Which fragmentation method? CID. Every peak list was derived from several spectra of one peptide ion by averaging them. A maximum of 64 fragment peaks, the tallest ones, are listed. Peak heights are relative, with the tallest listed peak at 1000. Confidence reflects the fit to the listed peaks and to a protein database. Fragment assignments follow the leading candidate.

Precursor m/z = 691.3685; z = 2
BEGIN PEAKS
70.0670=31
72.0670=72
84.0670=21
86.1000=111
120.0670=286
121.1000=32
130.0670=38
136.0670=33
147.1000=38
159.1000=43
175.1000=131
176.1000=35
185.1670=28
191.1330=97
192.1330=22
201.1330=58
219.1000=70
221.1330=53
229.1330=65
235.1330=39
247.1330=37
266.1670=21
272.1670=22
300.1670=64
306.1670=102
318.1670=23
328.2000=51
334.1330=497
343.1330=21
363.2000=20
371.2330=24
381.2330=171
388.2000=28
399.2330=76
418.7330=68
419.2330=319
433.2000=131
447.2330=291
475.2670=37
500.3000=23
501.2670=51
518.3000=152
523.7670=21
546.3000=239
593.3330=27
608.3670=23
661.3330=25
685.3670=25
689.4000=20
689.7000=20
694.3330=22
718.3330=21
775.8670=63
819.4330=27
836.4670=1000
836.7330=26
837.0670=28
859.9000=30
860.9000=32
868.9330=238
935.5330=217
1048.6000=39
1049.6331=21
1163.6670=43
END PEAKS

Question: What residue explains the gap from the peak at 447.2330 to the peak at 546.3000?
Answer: Between the peaks lies a gap of 99.0670, matching valine (V), for which the residue mass is 99.0684.

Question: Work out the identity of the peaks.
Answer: y3 +PHK at 381.2330, y5 +NL at 608.3670, y7 +PM at 836.4670, y7++ at 418.7330, y8 +V at 935.5330, y9 +I at 1048.6000, y10 +D at 1163.6670, b4 at 447.2330, b5 +V at 546.3000, y2-H2O at 266.1670, y7-NH3 at 819.4330, a4 at 419.2330, a5 at 518.3000, int ADI at 300.1670, int ADIV at 399.2330, imm(P) at 70.0670, imm(L/I) at 86.1000

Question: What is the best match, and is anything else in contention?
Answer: FADIVPMNLPHK
Assignment confidence: very high, 99%

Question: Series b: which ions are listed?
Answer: b4 and b5.

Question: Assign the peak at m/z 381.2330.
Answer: m/z 381.2330: y3, the last 3 residues (PHK), charge 1+.

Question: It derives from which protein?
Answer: Cytochrome P450 2D3 (Cyp2d3, P12938), residues 369 to 380.